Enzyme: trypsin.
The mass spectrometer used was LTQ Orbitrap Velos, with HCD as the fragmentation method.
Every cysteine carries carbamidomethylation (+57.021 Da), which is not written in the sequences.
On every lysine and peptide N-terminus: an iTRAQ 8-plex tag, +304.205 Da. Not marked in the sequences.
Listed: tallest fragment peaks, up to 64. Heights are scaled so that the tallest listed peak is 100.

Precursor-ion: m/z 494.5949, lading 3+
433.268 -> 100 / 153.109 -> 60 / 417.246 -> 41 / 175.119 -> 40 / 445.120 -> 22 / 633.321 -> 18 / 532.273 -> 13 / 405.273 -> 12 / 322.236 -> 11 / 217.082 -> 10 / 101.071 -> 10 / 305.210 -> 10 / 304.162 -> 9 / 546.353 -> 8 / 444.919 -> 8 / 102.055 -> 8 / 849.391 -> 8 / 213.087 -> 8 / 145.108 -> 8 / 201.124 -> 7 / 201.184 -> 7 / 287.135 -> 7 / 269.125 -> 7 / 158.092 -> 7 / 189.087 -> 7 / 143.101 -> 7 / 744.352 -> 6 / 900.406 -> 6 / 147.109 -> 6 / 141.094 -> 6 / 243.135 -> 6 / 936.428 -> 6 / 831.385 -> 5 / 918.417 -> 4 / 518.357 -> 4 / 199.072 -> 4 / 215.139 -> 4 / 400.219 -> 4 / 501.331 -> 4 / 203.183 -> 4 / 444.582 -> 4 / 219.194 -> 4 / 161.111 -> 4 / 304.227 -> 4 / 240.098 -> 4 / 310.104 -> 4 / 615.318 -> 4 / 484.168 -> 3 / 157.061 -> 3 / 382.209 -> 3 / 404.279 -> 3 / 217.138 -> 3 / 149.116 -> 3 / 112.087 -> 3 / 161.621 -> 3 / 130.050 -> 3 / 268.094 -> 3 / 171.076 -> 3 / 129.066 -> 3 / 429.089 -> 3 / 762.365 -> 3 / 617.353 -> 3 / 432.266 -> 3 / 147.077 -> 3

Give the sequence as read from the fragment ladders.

The neutral mass is 1480.763 Da for the 3+ precursor at m/z 494.5949.

For the y series, read from the C-terminus and start from water plus a proton (19.018):
y1 175.119: +156.101 = R
y2 304.162: +129.043 = E
y3 417.246: +113.084 = L/I
y4 532.273: +115.027 = D
y5 633.321: +101.048 = T
y6 762.365: +129.044 = E
y7 849.391: +87.026 = S
y8 936.428: +87.037 = S
Step from the final y ion to the whole peptide (MH+): 545.34 = a gap (could be L/I + Q, after taking off the terminal +304.21, in either order)

b series, N-terminal end first, starting from the mass of a proton (1.007):
b1 433.268: +432.261 = Q with the terminal +304.21
b2 546.353: +113.085 = L/I

The match is QLSSETDLER (calculated mass 1480.768 Da). Telling L from I takes more than these masses.

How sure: 99%
Identified fragments: 433.268 b1, 417.246 y3, 175.119 y1, 633.321 y5, 532.273 y4, 405.273 a1, 217.082 internal-SE, 101.071 immonium Q, 305.210 tag ion, 304.162 y2, 546.353 b2, 102.055 immonium E, 849.391 y7, 201.124 internal-LS, 287.135 y2-NH3, 158.092 y1-NH3, 189.087 internal-SE-CO, 744.352 y6-H2O, 243.135 internal-LE, 936.428 y8, 831.385 y7-H2O, 918.417 y8-H2O, 518.357 a2, 199.072 internal-SE-H2O, 215.139 internal-LE-CO, 400.219 y3-NH3, 112.087 immonium R-NH3, 762.365 y6